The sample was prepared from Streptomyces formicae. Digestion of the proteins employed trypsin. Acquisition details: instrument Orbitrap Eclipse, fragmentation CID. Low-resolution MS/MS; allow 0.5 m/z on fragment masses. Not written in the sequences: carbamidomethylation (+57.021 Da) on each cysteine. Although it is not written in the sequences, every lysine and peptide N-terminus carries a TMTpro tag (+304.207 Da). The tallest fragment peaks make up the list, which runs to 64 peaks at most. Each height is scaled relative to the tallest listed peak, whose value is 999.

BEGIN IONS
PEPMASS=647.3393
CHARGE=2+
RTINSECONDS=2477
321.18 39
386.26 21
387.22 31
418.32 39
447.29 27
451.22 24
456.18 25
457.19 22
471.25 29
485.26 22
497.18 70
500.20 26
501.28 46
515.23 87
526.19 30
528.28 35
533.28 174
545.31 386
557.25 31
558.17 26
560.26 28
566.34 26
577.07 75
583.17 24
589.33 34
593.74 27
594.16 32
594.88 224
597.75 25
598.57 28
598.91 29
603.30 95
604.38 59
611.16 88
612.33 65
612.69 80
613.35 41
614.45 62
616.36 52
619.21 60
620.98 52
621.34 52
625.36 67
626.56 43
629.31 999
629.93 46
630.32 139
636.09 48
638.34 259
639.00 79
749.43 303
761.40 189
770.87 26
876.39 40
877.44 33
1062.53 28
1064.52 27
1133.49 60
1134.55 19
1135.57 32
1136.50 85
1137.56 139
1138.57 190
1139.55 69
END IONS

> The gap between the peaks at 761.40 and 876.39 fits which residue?
The peaks are 114.99 apart, matching aspartate (D) with residue mass 115.03.

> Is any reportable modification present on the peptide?
No.

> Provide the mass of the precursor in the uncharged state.
(m/z − 1.00728) × 2 = 1292.664 Da.

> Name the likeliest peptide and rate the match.
  LDTDAGGQGR | high, 99%

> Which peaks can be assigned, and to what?
b1 418.32, b2-18 515.23, y6-17 528.28, b2 533.28, y6 545.31, b3-18 616.36, prec-18^2 638.34, b4 749.43, y8 761.40, y9 876.39, b8 1062.53

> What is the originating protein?
Aldehyde dehydrogenase family protein (KY5_5834, A0A291QGX0), residues 126 to 135 (other genes whose proteins hold it: 1).

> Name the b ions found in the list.
b1, b2, b4 and b8.